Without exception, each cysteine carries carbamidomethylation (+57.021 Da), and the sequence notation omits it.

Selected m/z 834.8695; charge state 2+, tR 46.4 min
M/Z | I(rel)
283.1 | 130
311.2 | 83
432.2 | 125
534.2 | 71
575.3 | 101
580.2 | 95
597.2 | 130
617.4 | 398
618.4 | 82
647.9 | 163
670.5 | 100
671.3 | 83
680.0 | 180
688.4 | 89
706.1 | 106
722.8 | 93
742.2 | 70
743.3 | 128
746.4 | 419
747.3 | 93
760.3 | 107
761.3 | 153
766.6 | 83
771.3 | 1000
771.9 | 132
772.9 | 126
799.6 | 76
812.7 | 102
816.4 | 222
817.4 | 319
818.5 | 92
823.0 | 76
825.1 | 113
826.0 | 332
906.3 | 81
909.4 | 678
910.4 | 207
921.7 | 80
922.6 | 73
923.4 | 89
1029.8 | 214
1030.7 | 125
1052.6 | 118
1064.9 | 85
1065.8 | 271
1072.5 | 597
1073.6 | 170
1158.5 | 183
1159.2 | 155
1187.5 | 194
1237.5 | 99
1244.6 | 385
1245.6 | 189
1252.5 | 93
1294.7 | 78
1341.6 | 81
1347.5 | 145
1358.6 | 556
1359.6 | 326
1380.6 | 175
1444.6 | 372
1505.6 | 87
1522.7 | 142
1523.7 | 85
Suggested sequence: FYNGDYYEGQWVK (99%)
Explained intensity: 56% | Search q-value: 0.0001 | From protein: Calponin-homology (CH) domain-containing protein (CHLRE_17g720500v5, A0A2K3CQA4) | Organism: Chlamydomonas reinhardtii | Observed mass: 1667.724 Da | Stretches of unproven order: G9-Q10, W11-V12
Assigned peaks: a2+ = 283.1, b2+ = 311.2, y3+ = 432.2, b5-NH3+ = 580.2, b5+ = 597.2, y5+ = 617.4, y5+ M+1 = 618.4, y11++ = 680.0, b6-H2O+ = 742.2, b6-NH3+ = 743.3, y6+ = 746.4, y6+ M+1 = 747.3, b6+ = 760.3, y12++ = 761.3, prec-H2O++ = 826.0, b7-NH3+ = 906.3, y7+ = 909.4, y7+ M+1 = 910.4, b7+ = 923.4, b8+ = 1052.6, y8+ = 1072.5, y8+ M+1 = 1073.6, y9+ = 1187.5, b10+ = 1237.5, y10+ = 1244.6, y10+ M+1 = 1245.6, y11-NH3+ = 1341.6, y11+ = 1358.6, y11+ M+1 = 1359.6, b12-NH3+ = 1505.6, b12+ = 1522.7, b12+ M+1 = 1523.7

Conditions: Sample source (organism): Chlamydomonas reinhardtii. Sample conditions: run type: fraction series; material: whole cells; fraction: 50. Digestion protease: trypsin. The data were collected using CID fragmentation. Fragment m/z values are accurate only to about 0.5.